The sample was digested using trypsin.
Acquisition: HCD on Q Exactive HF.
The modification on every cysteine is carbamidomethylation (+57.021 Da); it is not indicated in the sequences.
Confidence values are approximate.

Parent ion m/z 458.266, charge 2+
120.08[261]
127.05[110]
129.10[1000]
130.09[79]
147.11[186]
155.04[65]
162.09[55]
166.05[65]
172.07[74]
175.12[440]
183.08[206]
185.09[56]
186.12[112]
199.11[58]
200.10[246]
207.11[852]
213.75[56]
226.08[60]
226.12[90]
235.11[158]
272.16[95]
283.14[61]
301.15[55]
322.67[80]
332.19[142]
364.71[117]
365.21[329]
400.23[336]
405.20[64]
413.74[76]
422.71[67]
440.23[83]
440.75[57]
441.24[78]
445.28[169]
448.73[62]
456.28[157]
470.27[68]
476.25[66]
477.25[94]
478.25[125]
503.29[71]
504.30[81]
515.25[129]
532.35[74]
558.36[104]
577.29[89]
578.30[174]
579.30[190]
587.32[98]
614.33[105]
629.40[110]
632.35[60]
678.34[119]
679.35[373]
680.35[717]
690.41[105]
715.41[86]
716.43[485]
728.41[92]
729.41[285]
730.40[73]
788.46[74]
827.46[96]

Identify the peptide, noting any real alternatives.
AQSAIINAK [99%]

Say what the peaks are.
129.10  y1-H2O+
716.43  y7+
200.10  b2+
183.08  b2-NH3+
147.11  y1+
445.28  y4+
332.19  y3+
629.40  y6+
558.36  y5+
827.46  y8-NH3+
130.09  y1-NH3+
413.74  y8-H2O++

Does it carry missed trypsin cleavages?
No missed cleavages.

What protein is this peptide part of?
Ribokinase (rbks, Q6IQD5), residues 128 to 136.

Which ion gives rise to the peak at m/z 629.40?
The peak at m/z 629.40 is y6+: the last 6 residues (AIINAK), charge 1+.